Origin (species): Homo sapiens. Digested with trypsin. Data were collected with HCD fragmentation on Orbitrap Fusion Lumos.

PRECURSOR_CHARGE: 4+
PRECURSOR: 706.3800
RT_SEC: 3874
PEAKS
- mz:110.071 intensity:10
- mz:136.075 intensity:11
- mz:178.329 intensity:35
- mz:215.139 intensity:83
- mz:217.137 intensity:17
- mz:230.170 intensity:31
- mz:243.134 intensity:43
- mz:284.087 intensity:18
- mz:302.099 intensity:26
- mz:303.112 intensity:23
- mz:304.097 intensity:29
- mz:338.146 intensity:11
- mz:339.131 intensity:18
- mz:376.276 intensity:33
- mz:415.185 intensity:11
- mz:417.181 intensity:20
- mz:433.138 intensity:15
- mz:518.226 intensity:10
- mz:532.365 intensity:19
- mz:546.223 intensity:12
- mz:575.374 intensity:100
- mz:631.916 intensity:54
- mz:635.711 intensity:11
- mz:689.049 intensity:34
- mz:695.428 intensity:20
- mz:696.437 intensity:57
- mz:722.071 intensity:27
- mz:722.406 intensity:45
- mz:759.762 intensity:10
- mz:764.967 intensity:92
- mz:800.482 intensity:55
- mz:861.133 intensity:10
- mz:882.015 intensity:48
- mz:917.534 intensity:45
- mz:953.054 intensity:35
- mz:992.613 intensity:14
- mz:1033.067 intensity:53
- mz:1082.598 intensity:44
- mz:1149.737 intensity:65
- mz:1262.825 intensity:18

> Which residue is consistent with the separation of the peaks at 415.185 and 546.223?
Spacing 131.038 -> methionine (M), residue mass 131.040.

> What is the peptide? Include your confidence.
IEGDMIVC[+57.0215]AAYAHELPK[+229.1629]YGVK[+229.1629] 99%

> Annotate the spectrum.
immonium H: 110.071
immonium Y: 136.075
a2: 215.139
intact tag: 230.170
b2: 243.134
int EGD-H2O: 284.087
int EGD: 302.099
int C[+57.0215]AA: 303.112
int GDM: 304.097
int AHE: 338.146
y1: 376.276
b4: 415.185
int GDMI: 417.181
int EGDM: 433.138
a5: 518.226
y3: 532.365
b5: 546.223
y6 2+: 575.374
y7 2+: 631.916
y13 3+: 635.711
y14 3+: 689.049
y4: 695.428
y8 2+: 696.437
y15 3+: 722.071
y15 3+ isotope: 722.406
y16 3+: 759.762
y9 2+: 764.967
y10 2+: 800.482
y11 2+: 882.015
y12 2+: 917.534
y13 2+: 953.054
y14 2+: 1033.067
y15 2+: 1082.598
y6: 1149.737
y7: 1262.825

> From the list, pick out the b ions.
b2, b4 and b5.

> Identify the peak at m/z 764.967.
m/z 764.967: y9 2+, the last 9 residues (HELPKYGVK), charge 2+.

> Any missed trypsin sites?
missed=1; after K17.